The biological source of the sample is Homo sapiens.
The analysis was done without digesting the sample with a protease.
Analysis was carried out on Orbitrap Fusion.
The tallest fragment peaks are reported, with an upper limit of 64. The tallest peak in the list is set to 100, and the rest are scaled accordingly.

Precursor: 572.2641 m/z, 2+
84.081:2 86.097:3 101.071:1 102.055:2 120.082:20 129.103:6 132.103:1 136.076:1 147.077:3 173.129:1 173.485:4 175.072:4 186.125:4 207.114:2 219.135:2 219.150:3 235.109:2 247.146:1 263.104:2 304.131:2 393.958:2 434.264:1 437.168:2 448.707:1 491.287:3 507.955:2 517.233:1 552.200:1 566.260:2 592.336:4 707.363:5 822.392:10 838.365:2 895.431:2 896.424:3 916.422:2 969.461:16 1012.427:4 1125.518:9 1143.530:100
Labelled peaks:
mz,ion
132.103,y1 +L
219.135,y2 +S
434.264,y4 +KS
491.287,y5 +G
592.336,y6 +T
707.363,y7 +D
822.392,y8 +D
969.461,y9 +F
175.072,b2 +SS
437.168,b4 +FD
552.200,b5 +D
838.365,b8 +TGK
1012.427,b10 +SS
304.131,b3-18
147.077,a2
1143.530,prec
84.081,imm(K-17)
86.097,imm(L/I)
120.082,imm(F)
Matches:
  SSFDDTGKSSL [99%]
Modified residues: none | Formula: C47H74N12O21 | Precursor mass error: +3.9 ppm | Share of listed intensity explained: 78% | Bond coverage: 9 of 10 | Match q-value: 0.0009 | Protein: Protein NEDD1 (NEDD1, Q8NHV4) | Residues: 396-406 | Observed mass: 1142.514 Da | Residues whose order the peaks leave open: none